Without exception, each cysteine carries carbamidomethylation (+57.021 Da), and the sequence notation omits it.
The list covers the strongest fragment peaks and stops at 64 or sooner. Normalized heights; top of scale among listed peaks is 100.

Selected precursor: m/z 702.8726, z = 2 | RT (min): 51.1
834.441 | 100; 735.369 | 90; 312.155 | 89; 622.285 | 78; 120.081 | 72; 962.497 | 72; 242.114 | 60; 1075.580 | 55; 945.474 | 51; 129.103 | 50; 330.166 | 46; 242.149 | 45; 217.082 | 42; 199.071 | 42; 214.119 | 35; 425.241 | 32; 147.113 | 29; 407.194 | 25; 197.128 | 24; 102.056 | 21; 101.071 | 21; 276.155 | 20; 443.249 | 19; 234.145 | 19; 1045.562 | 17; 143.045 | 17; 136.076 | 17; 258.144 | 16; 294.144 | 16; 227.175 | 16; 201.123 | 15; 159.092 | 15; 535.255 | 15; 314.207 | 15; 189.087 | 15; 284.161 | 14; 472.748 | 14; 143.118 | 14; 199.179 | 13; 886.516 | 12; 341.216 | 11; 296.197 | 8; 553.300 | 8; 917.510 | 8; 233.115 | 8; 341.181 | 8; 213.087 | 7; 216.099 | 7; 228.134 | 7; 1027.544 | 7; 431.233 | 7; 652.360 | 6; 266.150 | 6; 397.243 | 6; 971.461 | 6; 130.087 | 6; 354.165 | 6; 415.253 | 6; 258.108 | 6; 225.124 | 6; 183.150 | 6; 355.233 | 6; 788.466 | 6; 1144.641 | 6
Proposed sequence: ESILQVLSQMEK
Assignment confidence: confident
Modifications: none | Molecular formula: C60H105N15O21S | Error: -1.7 ppm | Share of listed intensity explained: 72% | Cleavages seen: 10 of 11 | Source protein: Aspartate aminotransferase, cytoplasmic (GOT1, P17174) | Position in protein: 279-290 | Observed mass: 1403.731 Da
Fragment annotation:
834.441 | 100 <y7>; 735.369 | 90 <y6>; 312.155 | 89 <b3-H2O>; 622.285 | 78 <y5>; 120.081 | 72 <n/a>; 962.497 | 72 <y8>; 242.114 | 60 <n/a>; 1075.580 | 55 <y9>; 945.474 | 51 <y8-NH3>; 129.103 | 50 <y1-H2O>; 330.166 | 46 <b3>; 242.149 | 45 <int(LQ)>; 217.082 | 42 <b2>; 199.071 | 42 <b2-H2O>; 214.119 | 35 <n/a>; 425.241 | 32 <b4-H2O>; 147.113 | 29 <y1>; 407.194 | 25 <y3>; 197.128 | 24 <n/a>; 102.056 | 21 <a1>; 101.071 | 21 <imm Q>; 276.155 | 20 <y2>; 443.249 | 19 <b4>; 234.145 | 19 <n/a>; 1045.562 | 17 <n/a>; 143.045 | 17 <n/a>; 136.076 | 17 <n/a>; 258.144 | 16 <y2-H2O>; 294.144 | 16 <n/a>; 227.175 | 16 <int(IL)>; 201.123 | 15 <int(SI)>; 159.092 | 15 <n/a>; 535.255 | 15 <y4>; 314.207 | 15 <int(SIL)>; 189.087 | 15 <a2>; 284.161 | 14 <n/a>; 472.748 | 14 <y8-H2O^2>; 143.118 | 14 <n/a>; 199.179 | 13 <int(IL-CO)>; 886.516 | 12 <n/a>; 341.216 | 11 <int(LQV)>; 296.197 | 8 <int(SIL-H2O)>; 553.300 | 8 <b5-H2O>; 917.510 | 8 <n/a>; 233.115 | 8 <n/a>; 341.181 | 8 <n/a>; 213.087 | 7 <n/a>; 216.099 | 7 <int(SQ)>; 228.134 | 7 <int(QV)>; 1027.544 | 7 <n/a>; 431.233 | 7 <n/a>; 652.360 | 6 <b6-H2O>; 266.150 | 6 <n/a>; 397.243 | 6 <n/a>; 971.461 | 6 <n/a>; 130.087 | 6 <y1-NH3>; 354.165 | 6 <n/a>; 415.253 | 6 <a4>; 258.108 | 6 <n/a>; 225.124 | 6 <n/a>; 183.150 | 6 <n/a>; 355.233 | 6 <int(ILQ)>; 788.466 | 6 <n/a>; 1144.641 | 6 <n/a>

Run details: Species: Homo sapiens. Sample details: run type: fraction series; strain: Hep3B; material: cells; health: hepatocellular carcinoma; method: Q Exactive, data-dependent LC-MS/MS; fraction: fraction 11. Ion dissociation was performed by HCD.